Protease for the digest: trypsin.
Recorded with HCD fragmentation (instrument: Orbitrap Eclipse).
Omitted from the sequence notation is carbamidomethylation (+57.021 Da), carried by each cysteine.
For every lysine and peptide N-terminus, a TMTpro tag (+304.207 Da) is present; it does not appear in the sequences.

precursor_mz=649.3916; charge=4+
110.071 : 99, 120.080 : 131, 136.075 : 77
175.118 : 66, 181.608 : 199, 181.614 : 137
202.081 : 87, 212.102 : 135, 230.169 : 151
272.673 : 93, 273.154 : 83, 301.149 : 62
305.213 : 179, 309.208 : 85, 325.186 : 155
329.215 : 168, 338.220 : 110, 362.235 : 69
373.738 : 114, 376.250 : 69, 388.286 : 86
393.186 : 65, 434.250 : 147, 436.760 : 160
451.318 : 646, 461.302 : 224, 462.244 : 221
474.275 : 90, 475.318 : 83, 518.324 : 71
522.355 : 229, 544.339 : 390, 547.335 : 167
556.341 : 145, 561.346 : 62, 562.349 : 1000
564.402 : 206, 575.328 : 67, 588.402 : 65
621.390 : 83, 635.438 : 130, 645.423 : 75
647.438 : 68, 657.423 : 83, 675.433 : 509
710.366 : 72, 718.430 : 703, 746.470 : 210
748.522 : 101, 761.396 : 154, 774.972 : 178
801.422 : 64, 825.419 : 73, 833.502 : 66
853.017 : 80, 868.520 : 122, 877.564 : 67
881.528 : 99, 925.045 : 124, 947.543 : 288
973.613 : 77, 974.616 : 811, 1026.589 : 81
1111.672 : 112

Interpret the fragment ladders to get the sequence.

The neutral mass calculated from the precursor m/z 649.3916 and charge 4+ is 2593.537 Da.

y ladder (C-terminus first), start = water + proton (19.018):
y1 451.318: +432.300 = K(+304.21)
y2 522.355: +71.037 = A
y3 635.438: +113.083 = L/I
y4 748.522: +113.084 = L/I
y5 877.564: +129.042 = E
y6 974.616: +97.052 = P
y7 1111.672: +137.056 = H
Mass difference, last y ion to MH+: 1482.87 = an open gap

Take a proton (1.007) as the start and read the b series from the N-terminus:
b1 362.235: +361.228 = G with the terminal +304.21
b2 461.302: +99.067 = V
b3 562.349: +101.047 = T
b4 675.433: +113.084 = L/I
b5 746.470: +71.037 = A
b6 833.502: +87.032 = S
b 947.543: +114.041 = tentatively N, or G + G

b 947.543 plus y 1111.672 differs from the neutral mass plus two protons by 536.34 = an open gap

So far the sequence reads GVTLAS(114.041 Da)(536.34 Da)HPELLAK, with masses in place of the unread parts. Leu and Ile weigh the same, so both are written L.

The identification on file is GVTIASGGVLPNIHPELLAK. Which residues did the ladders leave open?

114.041 = GG (calculated 114.043)
536.34 = VLPNI (calculated 536.332)
Its calculated mass is 2593.545 Da, and the precursor gives 2593.537.

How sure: very strong
Fragment assignments: y1+ at 451.318, y2+ at 522.355, y3+ at 635.438, y4+ at 748.522, y5+ at 877.564, y6+ at 974.616, y7+ at 1111.672, y7++ at 556.341, y10++ at 718.430, y11++ at 774.972, y13++ at 853.017, y14++ at 881.528, y15++ at 925.045, b1+ at 362.235, b2+ at 461.302, b3+ at 562.349, b4+ at 675.433, b5+ at 746.470, b6+ at 833.502, b8+ at 947.543, y7-H2O++ at 547.335, b3-H2O+ at 544.339, b4-H2O+ at 657.423, a4+ at 647.438, internal SGG at 202.081, internal PN at 212.102, internal SGGV at 301.149, internal LPN at 325.186, internal PNIH at 462.244, H immonium at 110.071, whole tag at 305.213